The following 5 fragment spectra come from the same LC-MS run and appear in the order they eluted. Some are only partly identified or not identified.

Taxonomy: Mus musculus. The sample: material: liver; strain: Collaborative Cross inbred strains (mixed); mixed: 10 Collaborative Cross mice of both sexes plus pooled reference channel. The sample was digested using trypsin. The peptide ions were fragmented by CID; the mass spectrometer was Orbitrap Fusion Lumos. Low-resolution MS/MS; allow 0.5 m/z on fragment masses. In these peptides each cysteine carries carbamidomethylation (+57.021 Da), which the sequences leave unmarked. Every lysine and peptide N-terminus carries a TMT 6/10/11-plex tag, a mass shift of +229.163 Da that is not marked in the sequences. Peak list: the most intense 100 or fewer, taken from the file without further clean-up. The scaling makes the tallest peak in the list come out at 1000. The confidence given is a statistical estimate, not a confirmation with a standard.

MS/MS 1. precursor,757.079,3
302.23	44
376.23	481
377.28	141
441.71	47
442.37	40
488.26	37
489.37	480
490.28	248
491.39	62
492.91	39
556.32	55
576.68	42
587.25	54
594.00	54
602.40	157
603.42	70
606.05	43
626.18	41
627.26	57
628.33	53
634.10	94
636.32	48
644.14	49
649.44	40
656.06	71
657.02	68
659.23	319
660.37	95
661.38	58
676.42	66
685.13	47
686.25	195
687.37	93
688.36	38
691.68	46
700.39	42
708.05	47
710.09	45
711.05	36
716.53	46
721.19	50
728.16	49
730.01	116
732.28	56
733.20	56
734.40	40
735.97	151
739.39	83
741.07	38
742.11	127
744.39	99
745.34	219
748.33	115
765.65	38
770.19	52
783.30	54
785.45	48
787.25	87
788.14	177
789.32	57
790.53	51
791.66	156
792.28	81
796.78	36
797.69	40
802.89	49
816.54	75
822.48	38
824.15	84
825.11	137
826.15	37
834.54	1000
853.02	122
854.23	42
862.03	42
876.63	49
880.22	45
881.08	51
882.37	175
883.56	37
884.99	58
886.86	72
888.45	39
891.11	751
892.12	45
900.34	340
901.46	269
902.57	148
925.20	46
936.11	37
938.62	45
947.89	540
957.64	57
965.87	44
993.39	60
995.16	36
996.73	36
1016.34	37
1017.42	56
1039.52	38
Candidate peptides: not identified

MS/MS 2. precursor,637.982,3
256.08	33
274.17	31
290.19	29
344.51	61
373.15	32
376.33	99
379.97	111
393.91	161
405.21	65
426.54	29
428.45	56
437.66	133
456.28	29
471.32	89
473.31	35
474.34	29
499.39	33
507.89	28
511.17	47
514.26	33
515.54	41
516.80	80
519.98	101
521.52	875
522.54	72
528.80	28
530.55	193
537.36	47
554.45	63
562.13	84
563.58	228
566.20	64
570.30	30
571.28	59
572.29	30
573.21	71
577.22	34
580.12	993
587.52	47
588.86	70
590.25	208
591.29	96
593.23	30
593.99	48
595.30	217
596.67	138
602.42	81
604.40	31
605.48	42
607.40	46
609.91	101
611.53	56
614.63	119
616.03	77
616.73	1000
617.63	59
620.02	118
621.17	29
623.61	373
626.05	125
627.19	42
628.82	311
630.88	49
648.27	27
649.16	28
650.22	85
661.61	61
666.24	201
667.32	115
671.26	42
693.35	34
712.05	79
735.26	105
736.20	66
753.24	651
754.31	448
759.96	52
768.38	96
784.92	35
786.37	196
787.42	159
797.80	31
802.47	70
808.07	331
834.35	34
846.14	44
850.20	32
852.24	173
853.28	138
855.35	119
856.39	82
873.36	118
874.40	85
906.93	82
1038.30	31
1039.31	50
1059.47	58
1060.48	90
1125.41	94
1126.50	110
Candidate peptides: no confident match

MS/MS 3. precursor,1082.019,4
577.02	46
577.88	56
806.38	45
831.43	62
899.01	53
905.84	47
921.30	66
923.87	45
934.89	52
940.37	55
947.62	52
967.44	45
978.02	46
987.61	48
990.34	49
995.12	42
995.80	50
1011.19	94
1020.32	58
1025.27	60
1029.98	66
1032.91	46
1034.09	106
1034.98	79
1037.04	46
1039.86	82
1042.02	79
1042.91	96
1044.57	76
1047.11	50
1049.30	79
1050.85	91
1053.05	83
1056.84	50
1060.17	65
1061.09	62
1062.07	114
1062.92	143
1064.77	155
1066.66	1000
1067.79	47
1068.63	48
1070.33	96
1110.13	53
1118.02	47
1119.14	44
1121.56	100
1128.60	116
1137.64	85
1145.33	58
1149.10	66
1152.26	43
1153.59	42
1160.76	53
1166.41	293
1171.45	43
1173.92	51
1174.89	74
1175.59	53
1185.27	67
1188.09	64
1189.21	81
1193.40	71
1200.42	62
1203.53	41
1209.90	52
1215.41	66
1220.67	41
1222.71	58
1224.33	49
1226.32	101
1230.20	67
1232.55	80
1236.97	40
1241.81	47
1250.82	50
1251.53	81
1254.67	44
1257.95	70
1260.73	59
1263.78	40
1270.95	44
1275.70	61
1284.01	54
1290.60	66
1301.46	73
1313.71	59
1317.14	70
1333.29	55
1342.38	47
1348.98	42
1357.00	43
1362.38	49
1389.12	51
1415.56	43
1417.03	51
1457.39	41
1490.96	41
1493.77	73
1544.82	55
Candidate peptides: no peptide assigned

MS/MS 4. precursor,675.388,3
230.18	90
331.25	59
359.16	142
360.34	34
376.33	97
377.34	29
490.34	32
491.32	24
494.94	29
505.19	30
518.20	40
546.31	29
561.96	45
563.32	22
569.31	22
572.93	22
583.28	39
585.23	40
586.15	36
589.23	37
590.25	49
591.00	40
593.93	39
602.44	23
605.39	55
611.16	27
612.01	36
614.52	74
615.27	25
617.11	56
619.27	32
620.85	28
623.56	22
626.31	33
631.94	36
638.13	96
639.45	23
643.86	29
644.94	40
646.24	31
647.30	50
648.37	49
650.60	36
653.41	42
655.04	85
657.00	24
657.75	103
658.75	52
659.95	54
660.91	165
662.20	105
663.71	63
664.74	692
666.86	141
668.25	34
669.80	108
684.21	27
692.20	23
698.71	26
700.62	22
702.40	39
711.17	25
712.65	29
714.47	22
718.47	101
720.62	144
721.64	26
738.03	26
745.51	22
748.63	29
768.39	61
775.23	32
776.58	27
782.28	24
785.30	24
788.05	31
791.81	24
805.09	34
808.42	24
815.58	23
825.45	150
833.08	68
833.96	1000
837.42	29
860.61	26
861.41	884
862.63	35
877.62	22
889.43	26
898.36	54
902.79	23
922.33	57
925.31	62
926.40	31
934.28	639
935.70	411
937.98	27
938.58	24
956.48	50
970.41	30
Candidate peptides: no reliable match

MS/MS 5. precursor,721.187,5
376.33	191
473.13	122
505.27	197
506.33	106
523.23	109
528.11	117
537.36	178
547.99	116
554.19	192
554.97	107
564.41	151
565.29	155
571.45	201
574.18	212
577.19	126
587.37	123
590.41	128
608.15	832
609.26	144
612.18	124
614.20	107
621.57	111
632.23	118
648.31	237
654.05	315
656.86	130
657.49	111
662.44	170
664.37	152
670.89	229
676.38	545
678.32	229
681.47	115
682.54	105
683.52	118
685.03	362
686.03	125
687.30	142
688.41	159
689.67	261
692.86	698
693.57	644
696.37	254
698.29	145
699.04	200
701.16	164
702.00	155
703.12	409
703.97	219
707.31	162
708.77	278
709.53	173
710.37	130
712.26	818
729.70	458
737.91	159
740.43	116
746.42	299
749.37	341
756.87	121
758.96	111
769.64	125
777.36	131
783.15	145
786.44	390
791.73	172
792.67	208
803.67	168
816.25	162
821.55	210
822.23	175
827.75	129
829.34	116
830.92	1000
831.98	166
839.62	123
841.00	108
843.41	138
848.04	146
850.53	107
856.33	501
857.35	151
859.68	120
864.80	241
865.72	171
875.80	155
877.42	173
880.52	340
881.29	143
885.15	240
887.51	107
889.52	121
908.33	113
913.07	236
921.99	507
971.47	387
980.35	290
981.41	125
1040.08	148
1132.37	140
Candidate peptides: unidentified